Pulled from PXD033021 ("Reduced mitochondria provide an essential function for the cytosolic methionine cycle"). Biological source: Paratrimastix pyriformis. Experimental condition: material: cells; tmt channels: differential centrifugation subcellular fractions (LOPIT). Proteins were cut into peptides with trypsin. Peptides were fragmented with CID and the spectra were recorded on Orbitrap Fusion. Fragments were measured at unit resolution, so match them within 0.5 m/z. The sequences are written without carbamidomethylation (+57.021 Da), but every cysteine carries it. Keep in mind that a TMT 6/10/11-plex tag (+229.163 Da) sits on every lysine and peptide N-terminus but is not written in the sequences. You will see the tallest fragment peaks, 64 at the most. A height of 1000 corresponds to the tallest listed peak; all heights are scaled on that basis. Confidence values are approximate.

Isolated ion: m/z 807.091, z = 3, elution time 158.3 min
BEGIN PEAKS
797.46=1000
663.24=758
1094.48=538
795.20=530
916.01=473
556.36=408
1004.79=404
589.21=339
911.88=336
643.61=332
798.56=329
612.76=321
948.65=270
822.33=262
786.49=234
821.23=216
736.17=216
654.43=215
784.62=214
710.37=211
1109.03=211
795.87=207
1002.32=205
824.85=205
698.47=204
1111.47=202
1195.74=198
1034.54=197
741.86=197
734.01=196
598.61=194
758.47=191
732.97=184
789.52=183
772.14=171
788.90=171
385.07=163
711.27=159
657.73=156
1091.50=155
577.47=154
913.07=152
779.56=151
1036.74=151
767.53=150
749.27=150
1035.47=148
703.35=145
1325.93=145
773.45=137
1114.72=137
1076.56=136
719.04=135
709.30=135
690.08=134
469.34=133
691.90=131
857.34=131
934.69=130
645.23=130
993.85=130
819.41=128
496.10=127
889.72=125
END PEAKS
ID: NELYAQYITPSTVLTW[Trp->Kynurenin]MR
P(correct): 0.35
Observed mass: 2418.251 Da
Assigned peaks: y3 496.10, y5 710.37, y9 1094.48, y10 1195.74, y10^2 598.61, b4 749.27, b6 948.65, b7 1111.47, b7^2 556.36, b9^2 663.24, b14^2 911.88